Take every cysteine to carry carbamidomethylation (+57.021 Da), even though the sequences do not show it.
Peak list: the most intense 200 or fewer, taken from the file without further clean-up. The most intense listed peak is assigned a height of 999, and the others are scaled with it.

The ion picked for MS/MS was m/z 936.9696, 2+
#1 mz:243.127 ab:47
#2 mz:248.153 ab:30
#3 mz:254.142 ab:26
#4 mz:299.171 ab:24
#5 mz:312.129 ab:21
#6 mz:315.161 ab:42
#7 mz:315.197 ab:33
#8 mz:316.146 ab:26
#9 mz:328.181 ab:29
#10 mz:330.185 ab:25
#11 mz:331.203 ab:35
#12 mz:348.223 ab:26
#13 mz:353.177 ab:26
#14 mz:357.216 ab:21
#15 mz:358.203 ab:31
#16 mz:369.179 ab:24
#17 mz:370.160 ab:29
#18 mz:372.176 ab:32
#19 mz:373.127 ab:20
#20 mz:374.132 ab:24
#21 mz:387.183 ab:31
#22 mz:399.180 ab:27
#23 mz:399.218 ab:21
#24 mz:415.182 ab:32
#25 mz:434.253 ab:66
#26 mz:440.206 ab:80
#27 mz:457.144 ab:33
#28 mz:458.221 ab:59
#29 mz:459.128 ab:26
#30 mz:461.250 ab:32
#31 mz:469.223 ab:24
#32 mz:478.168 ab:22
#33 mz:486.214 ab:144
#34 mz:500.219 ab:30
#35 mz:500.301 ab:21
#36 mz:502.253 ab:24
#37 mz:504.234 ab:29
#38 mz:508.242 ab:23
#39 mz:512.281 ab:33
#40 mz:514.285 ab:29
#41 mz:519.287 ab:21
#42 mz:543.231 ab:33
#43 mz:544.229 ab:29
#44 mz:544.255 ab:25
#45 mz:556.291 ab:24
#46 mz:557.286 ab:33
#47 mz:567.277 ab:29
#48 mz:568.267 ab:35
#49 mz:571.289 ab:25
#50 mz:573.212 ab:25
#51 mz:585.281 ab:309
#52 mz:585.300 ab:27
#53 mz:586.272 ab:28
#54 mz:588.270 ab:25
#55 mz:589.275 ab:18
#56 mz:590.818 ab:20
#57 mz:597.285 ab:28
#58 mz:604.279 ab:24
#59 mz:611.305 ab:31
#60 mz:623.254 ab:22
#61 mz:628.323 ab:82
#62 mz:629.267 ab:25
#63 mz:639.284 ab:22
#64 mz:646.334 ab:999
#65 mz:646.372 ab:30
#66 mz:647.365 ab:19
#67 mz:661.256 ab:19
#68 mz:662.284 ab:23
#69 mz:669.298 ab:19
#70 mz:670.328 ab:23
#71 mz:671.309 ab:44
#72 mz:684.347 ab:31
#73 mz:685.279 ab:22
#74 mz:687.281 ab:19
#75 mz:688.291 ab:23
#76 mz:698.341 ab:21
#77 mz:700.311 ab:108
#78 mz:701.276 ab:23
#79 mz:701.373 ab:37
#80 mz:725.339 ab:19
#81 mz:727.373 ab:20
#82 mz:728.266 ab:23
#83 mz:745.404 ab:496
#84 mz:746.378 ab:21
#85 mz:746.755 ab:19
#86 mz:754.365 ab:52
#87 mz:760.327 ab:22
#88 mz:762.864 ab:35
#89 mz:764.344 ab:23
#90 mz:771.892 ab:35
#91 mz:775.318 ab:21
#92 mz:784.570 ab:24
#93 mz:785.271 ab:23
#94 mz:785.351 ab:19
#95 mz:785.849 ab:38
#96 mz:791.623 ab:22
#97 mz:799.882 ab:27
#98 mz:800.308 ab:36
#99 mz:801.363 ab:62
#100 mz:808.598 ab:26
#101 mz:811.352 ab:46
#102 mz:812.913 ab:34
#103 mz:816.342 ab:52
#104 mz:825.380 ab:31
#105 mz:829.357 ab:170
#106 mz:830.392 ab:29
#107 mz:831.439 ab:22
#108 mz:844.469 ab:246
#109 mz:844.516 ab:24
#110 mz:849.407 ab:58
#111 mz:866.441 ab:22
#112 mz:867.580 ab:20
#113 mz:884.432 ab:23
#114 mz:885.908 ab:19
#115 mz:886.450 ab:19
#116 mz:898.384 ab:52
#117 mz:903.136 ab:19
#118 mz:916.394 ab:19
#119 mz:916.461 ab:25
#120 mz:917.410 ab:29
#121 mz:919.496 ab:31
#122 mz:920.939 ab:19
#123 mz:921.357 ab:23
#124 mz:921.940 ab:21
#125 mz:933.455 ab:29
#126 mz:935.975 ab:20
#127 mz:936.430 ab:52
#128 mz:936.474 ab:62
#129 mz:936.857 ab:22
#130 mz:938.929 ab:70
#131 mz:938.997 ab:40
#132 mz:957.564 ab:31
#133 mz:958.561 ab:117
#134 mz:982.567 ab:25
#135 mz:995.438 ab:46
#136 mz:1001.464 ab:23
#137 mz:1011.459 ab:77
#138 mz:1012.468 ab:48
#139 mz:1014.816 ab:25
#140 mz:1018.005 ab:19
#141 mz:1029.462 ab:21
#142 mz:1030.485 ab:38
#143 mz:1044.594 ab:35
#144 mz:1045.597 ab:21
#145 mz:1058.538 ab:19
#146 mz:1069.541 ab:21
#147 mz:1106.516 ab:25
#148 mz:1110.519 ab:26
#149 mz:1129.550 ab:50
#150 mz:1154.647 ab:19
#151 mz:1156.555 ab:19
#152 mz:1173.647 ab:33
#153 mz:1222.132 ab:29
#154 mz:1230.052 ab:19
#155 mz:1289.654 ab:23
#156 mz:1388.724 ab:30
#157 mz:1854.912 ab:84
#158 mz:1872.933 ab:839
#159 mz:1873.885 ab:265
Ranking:
#1 AADDLVDESLVVPDSVTK | 99%
Intensity explained: 50% | Bonds covered: 10 of 17 | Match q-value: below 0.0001 | Neutral mass: 1871.925 Da | Order taken from the database: A1-D4, P13-D14, S15-K18
What each peak is: 434.253 = y4+ | 646.334 = y6+ | 745.404 = y7+ | 844.469 = y8+ | 957.564 = y9+ | 1044.594 = y10+ | 1173.647 = y11+ | 373.127 = b4+ | 486.214 = b5+ | 585.281 = b6+ | 700.311 = b7+ | 829.357 = b8+ | 916.394 = b9+ | 1029.462 = b10+ | 628.323 = y6-H2O+ | 514.285 = y10-NH3++ | 567.277 = b6-H2O+ | 811.352 = b8-H2O+ | 898.384 = b9-H2O+ | 1011.459 = b10-H2O+ | 1110.519 = b11-H2O+ | 458.221 = a5+ | 557.286 = a6+ | 1872.933 = p+ | 415.182 = internal ADDL | 1012.468 = b10-H2O+ isotope | 1045.597 = y10+ isotope

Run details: enzyme=trypsin.